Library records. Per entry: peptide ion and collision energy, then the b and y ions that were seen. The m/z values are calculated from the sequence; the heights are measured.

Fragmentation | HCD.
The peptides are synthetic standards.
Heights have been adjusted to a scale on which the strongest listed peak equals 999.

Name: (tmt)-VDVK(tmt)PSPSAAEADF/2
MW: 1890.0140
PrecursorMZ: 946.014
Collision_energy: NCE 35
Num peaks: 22
166.086 70 y1
281.113 100 y2
329.239 190 b1
444.266 629 b2
543.334 280 b3
552.230 10 y5
591.368 30 b7^2
634.884 490 b8^2
670.403 629 b9^2
705.922 729 b10^2
770.443 999 b11^2
805.961 260 b12^2
807.352 80 y8
863.475 599 b13^2
900.592 350 b4
991.437 90 y10
1084.677 80 b6
1339.799 30 b9
1348.695 40 y11
1410.836 30 b10
1447.763 30 y12
1562.790 30 y13

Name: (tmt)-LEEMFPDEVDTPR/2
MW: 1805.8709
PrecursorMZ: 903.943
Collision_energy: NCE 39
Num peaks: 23
175.119 300 y1
272.172 360 y2
343.254 360 b1
373.219 999 y3
472.297 410 b2
488.246 50 y4
587.315 130 y5
601.339 639 b3
716.357 500 y6
732.380 599 b4
831.384 30 y7
879.448 539 b5
928.437 200 y8
976.501 20 b6
1075.505 80 y9
1091.528 180 b7
1206.546 80 y10
1220.571 110 b8
1319.639 20 b9
1335.589 70 y11
1434.666 100 b10
1464.631 60 y12
1632.766 30 b12

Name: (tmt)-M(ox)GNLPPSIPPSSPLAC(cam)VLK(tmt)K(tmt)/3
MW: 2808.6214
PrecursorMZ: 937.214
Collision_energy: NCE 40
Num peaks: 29
376.276 320 y1
423.812 30 y3^2
434.227 30 b2
473.347 50 y4^2
548.270 460 b3
553.362 80 y5^2
588.881 100 y6^2
645.423 20 y7^2
661.354 999 b4
693.949 330 y8^2
733.534 280 y2
737.465 120 y9^2
758.407 50 b5
780.981 90 y10^2
829.507 380 y11^2
846.618 300 y3
878.034 879 y12^2
942.492 230 b7
1026.618 20 y15^2
1055.576 170 b8
1075.145 50 y16^2
1105.717 280 y5
1176.754 240 y6
1289.838 70 y7
1386.891 310 y8
1473.923 70 y9
1560.955 80 y10
1658.008 130 y11
1755.060 130 y12

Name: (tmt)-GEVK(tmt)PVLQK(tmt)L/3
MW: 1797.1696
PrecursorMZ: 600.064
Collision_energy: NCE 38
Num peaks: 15
416.234 500 b2
436.784 999 b4^2
485.310 166 b5^2
489.360 333 y2
515.303 333 b3
534.845 833 b6^2
591.387 500 b7^2
617.418 500 y3
642.444 166 y7^2
655.416 333 b8^2
691.979 333 y8^2
730.502 500 y4
756.500 333 y9^2
872.561 166 b4
926.624 833 y6

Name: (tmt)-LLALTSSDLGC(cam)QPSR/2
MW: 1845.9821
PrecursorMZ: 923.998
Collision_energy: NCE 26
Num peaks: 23
175.119 100 y1
262.151 20 y2
343.254 719 b1
359.204 230 y3
456.338 589 b2
487.262 70 y4
527.375 599 b3
640.460 549 b4
647.293 40 y5
704.314 140 y6
741.507 290 b5
817.398 999 y7
828.539 110 b6
1019.457 120 y9
1030.598 699 b8
1106.490 230 y10
1143.682 90 b9
1207.537 380 y11
1320.621 240 y12
1360.734 50 b11
1391.658 280 y13
1488.793 120 b12
1504.742 260 y14

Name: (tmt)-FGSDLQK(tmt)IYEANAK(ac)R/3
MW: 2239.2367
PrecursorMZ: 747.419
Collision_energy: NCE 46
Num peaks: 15
175.119 809 y1
345.224 100 y2
377.239 220 b1
416.262 90 y3
434.260 130 b2
521.292 90 b3
530.305 80 y4
601.342 250 y5
617.863 150 b7^2
636.319 999 b4
730.384 80 y6
749.403 130 b5
877.462 190 b6
893.448 70 y7
1006.532 80 y8

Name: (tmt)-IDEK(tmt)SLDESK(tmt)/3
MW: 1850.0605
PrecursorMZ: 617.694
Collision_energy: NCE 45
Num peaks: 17
343.254 300 b1
376.276 400 y1
458.281 999 b2
463.308 480 y2
472.794 80 b4^2
516.310 100 b5^2
587.324 290 b3
592.350 569 y3
630.366 330 b7^2
632.879 90 y7^2
694.887 90 b8^2
697.401 80 y8^2
707.377 310 y4
754.914 110 y9^2
820.461 160 y5
907.493 290 y6
1259.725 50 b7

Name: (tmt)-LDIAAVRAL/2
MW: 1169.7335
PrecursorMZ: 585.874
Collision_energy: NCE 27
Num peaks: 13
132.102 30 y1
203.139 140 y2
343.254 350 b1
359.240 50 y3
458.281 739 b2
484.808 999 b7^2
520.327 320 b8^2
571.365 150 b3
600.383 170 y6
642.402 150 b4
713.467 799 y7
812.508 140 b6
828.494 180 y8

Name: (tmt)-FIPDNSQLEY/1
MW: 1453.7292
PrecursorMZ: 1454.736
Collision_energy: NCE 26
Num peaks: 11
377.239 270 b1
490.323 999 b2
552.266 20 y4
702.402 659 b4
816.445 200 b5
903.477 200 b6
965.421 739 y8
1031.536 450 b7
1078.505 220 y9
1144.620 539 b8
1273.663 819 b9